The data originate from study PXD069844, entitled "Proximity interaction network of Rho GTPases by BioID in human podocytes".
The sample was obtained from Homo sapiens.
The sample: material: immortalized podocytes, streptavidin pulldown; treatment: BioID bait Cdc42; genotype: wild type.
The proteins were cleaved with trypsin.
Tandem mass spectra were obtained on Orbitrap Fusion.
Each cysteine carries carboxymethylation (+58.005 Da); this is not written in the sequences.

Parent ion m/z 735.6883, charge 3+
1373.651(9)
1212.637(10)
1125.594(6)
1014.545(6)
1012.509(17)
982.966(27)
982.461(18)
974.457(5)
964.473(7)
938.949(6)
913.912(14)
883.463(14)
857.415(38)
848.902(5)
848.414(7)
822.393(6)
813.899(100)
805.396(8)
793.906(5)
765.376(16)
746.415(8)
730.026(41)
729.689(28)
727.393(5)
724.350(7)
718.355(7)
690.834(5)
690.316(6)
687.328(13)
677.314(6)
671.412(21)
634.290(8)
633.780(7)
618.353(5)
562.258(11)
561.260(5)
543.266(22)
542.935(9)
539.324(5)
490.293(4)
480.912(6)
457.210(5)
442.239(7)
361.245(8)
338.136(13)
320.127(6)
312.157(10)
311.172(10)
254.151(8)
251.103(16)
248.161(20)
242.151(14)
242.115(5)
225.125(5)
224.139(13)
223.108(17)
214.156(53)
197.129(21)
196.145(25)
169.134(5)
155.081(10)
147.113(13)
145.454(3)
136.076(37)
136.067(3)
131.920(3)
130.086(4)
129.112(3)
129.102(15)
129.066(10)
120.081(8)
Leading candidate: QISYSPGVCSIEHQQEITK
Reliability: secure
PTMs: only the fixed ones
Calculated mass: 2204.0419 Da
Share of listed intensity explained: 75%
Bonds covered: 16 of 18
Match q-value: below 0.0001
Protein: Serine/threonine-protein kinase MRCK alpha (CDC42BPA, Q5VT25)
Residues: 670-688
Measured neutral mass: 2204.043 Da
Annotation: y(14)²⁺ at 813.90 | a(2) at 214.16 | precursor-NH3³⁺ at 730.03 | y(15)²⁺ at 857.42 | Y immonium at 136.08 | precursor-H2O³⁺ at 729.69 | y(17)²⁺ isotope at 982.97 | y(2) at 248.16 | y(17)²⁺ at 982.46 | internal-SY-CO at 223.11 | y(8) at 1012.51 | internal-SY at 251.10 | y(13)²⁺ at 765.38 | y(1)-H2O at 129.10 | b(2) at 242.15 | y(7) at 883.46 | b(16)-H2O²⁺ at 913.91 | b(2)-H2O at 224.14 | y(11)²⁺ at 687.33 | y(1) at 147.11 | internal-SYS at 338.14 | b(5)-NH3 at 562.26 | y(10) at 1212.64 | internal-PG at 155.08 | b(3)-NH3 at 312.16 | b(3)-H2O at 311.17 | y(11) at 1373.65 | y(14)-NH3²⁺ at 805.40 | y(3) at 361.25 | internal-PGV at 254.15 | y(6) at 746.42 | y(15)-H2O²⁺ at 848.41 | y(7)²⁺ at 442.24 | y(16)²⁺ at 938.95 | y(9) at 1125.59 | internal-SYS-H2O at 320.13 | y(15)-NH3²⁺ at 848.90 | y(5) at 618.35 | b(5)-H2O at 561.26 | internal-SPG at 242.12 | b(2)-NH3 at 225.13 | y(4) at 490.29 | y(1)-NH3 at 130.09